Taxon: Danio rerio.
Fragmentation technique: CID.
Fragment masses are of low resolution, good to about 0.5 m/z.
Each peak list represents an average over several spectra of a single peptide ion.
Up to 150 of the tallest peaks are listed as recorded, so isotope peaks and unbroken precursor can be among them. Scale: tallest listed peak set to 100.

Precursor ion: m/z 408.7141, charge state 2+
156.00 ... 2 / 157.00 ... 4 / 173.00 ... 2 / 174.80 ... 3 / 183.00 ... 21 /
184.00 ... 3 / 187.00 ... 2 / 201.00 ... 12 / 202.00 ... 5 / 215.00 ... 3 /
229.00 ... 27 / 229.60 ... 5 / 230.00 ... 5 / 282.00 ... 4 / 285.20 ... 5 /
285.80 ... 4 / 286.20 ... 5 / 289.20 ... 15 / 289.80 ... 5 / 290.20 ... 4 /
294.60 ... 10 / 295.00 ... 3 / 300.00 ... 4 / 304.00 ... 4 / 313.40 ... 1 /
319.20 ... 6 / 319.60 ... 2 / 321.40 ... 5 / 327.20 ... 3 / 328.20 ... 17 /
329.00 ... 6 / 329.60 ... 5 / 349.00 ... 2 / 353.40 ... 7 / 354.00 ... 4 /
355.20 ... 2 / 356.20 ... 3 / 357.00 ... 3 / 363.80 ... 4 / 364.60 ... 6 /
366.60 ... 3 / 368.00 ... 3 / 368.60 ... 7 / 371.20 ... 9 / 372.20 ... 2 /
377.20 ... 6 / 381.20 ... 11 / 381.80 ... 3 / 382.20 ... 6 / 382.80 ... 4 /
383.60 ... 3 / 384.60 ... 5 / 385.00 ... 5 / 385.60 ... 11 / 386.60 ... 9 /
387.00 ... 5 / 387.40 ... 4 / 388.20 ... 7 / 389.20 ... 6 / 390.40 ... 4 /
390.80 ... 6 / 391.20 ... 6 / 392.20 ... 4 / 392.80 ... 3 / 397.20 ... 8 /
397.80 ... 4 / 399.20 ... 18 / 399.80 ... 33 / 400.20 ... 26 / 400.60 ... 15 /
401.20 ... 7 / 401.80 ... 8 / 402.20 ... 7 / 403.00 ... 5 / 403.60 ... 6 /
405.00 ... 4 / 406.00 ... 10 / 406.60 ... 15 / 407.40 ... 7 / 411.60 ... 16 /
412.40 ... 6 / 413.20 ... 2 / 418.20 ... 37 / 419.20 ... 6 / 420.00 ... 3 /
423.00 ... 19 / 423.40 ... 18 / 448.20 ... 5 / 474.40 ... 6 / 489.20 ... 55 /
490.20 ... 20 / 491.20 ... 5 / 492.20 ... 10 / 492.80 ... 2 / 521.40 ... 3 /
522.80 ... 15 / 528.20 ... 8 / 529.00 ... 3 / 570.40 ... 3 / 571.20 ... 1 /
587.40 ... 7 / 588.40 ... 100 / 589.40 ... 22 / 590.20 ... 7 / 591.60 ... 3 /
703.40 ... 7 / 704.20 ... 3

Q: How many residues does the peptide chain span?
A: Number of residues: 7.

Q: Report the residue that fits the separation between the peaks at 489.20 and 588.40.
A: It works out to 99.20, which fits valine (V) (residue mass 99.07).

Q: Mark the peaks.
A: 229.00 b2, 289.20 y2, 294.60 y5^2, 328.20 b3, 371.20 a4, 381.20 b4-H2O, 399.20 b4, 399.80 p-H2O^2, 418.20 y3, 419.20 y3+i, 489.20 y4, 490.20 y4+i, 528.20 b5, 588.40 y5, 589.40 y5+i

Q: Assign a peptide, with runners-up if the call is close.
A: LDVAENR
Assignment confidence: near certain, 99%

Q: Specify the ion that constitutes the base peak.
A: The signal at m/z 588.40 is annotated y5: the last 5 residues (VAENR), charge 1+.

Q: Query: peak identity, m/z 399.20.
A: That's b4 at m/z 399.20, in other words the first 4 residues (LDVA), charge 1+.

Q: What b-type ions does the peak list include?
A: b2, b3, b4 and b5.